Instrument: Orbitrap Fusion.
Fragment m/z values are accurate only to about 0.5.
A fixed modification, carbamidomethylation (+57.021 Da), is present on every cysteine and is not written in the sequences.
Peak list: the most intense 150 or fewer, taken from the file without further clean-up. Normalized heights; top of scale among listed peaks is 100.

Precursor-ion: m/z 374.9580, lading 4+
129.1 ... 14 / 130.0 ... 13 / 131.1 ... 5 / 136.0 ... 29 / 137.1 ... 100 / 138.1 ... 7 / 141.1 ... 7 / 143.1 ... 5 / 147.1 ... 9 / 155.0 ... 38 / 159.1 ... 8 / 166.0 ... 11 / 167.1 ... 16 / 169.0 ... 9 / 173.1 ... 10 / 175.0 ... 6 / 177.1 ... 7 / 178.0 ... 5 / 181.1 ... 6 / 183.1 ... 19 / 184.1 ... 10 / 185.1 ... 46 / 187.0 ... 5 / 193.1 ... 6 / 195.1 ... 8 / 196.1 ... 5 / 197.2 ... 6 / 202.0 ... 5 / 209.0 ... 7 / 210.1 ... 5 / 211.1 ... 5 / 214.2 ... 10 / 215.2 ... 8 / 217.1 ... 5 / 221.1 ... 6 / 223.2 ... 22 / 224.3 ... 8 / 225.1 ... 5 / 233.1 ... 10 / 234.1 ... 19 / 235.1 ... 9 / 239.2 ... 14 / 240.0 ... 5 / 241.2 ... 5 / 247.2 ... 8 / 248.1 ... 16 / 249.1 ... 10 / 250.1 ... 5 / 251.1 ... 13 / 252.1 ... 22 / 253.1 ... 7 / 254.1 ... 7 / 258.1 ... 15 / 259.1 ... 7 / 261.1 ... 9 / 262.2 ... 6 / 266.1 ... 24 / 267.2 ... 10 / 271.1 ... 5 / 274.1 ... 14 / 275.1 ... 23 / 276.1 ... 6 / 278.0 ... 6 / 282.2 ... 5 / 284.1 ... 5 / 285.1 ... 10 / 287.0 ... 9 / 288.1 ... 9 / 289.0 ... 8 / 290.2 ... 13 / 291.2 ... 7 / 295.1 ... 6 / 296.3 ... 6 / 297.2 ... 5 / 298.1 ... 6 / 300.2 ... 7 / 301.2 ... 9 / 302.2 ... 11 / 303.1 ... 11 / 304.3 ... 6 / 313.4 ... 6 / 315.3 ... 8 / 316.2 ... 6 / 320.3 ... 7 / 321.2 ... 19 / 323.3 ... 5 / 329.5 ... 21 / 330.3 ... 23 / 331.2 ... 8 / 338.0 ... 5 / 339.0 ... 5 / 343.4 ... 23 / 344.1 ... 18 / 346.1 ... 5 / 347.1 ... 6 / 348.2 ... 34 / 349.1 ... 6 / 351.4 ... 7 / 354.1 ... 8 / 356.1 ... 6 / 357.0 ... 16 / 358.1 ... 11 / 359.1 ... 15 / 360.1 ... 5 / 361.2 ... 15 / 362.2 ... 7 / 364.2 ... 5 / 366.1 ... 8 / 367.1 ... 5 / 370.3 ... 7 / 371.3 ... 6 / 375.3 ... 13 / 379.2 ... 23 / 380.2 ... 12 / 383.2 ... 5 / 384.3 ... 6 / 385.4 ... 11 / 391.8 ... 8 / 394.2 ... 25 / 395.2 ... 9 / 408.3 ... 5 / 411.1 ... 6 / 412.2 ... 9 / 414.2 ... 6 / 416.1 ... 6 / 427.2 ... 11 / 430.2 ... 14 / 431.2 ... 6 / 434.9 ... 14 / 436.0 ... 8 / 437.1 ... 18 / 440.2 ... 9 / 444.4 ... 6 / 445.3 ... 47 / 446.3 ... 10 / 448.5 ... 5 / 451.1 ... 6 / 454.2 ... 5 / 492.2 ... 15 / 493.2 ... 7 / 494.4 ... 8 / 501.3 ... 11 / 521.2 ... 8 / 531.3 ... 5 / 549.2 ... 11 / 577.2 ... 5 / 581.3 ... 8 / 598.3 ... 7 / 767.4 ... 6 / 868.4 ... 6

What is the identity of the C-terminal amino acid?
Arginine, i.e. R.

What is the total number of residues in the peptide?
12 amino acid residues.

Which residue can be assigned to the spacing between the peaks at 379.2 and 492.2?
Gap 113.0: leucine or isoleucine (L/I), residue mass 113.1.

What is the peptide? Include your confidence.
HQIIHTGEK[Label:13C(6)15N(2)]PYR[Label:13C(6)15N(4)]
Match confidence: 99%

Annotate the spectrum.
185.1 = y(1); 348.2 = y(2); 445.3 = y(3); 581.3 = y(4); 767.4 = y(6); 868.4 = y(7); 434.9 = y(7)++; 266.1 = b(2); 379.2 = b(3); 492.2 = b(4); 394.2 = b(7)++; 167.1 = y(1)-H2O; 427.2 = y(3)-H2O; 248.1 = b(2)-H2O; 361.2 = b(3)-H2O; 136.0 = imm Y; 446.3 = y(3) isotope

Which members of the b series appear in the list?
b2, b3, b4 and b7.

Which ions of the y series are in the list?
y1, y2, y3, y4, y6 and y7.